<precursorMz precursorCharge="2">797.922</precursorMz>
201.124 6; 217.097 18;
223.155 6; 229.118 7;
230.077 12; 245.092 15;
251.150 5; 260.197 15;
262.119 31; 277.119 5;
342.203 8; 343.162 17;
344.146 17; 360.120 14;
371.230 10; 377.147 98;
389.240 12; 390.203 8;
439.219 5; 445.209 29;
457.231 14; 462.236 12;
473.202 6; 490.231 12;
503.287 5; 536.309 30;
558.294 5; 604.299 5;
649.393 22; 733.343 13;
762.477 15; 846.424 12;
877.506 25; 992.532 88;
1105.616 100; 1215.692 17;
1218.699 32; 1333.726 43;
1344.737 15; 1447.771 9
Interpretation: FNDLLDDILFEIK
How sure: 99%
Close rivals: none
Mods: none
Formula: C75H115N15O23
Monoisotopic mass: 1593.8290 Da
Cleavages seen: 11 of 12
Source protein: Protein SPA2 (SPA2, P23201)
Protein positions: 106-118
Protein's organism: Saccharomyces cerevisiae
Fragment ions:
  1105.62 y9
  377.15 b3
  992.53 y8
  1333.73 y11
  1218.70 y10
  262.12 b2
  536.31 y4
  877.51 y7
  649.39 y5
  344.15 internal LDD
  343.16 internal NDL
  762.48 y6
  260.20 y2
  245.09 b2-NH3
  360.12 b3-NH3
  457.23 internal DLLD
  490.23 b4
  230.08 internal ND
  389.24 y3
  462.24 a4
  371.23 y3-H2O
  1447.77 y12
  390.20 internal LFE
  342.20 internal DLL
  229.12 internal DL
  201.12 internal DL-CO
  473.20 b4-NH3
  503.29 internal ILFE
  277.12 internal FE

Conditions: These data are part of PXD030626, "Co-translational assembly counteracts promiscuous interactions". The sample comes from Saccharomyces cerevisiae. Recorded for this sample: material: affinity pull-down eluate. The sample was digested using trypsin. Source instrument: Orbitrap Fusion Lumos. Note that fragments of known charge are reported as if singly charged.